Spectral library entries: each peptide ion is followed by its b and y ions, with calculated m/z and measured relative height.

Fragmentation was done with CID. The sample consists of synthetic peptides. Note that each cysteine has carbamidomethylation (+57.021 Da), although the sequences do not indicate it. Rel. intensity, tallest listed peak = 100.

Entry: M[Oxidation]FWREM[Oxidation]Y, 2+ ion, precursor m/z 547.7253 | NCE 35
182.08 20 y1
295.11 6 b2
329.12 4 y2
383.67 2 b5++
400.67 2 y5++
457.19 100 b6++
458.16 14 y3
481.19 7 b3
614.26 11 y4
637.29 4 b4
766.33 6 b5
800.34 14 y5
913.37 22 b6
947.41 1 y6

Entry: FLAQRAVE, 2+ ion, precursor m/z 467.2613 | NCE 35
148.06 12 y1
247.13 7 y2
261.16 34 b2
332.20 6 b3
337.19 4 y6++
344.20 7 b6++
393.73 37 y7++
460.26 2 b4
474.27 7 y4
602.33 14 y5
616.36 4 b5
673.36 100 y6
687.39 14 b6
786.46 44 b7

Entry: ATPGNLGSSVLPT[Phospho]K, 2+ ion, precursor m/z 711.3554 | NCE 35
327.17 6 b4
328.13 1 y2
425.18 7 y3
538.26 3 y4
554.29 1 b6
576.79 11 y11++
625.31 100 y12++
637.33 1 y5
675.84 3 y13++
698.35 2 b8
868.42 3 y8
884.45 1 b10
981.50 2 y9
997.53 7 b11
1094.58 1 b12
1249.62 3 y12

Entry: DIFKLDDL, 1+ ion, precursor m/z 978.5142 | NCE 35
376.19 8 b3
504.28 15 b4
603.33 22 y5
617.37 38 b5
732.39 63 b6
750.40 37 y6
847.42 100 b7
863.49 22 y7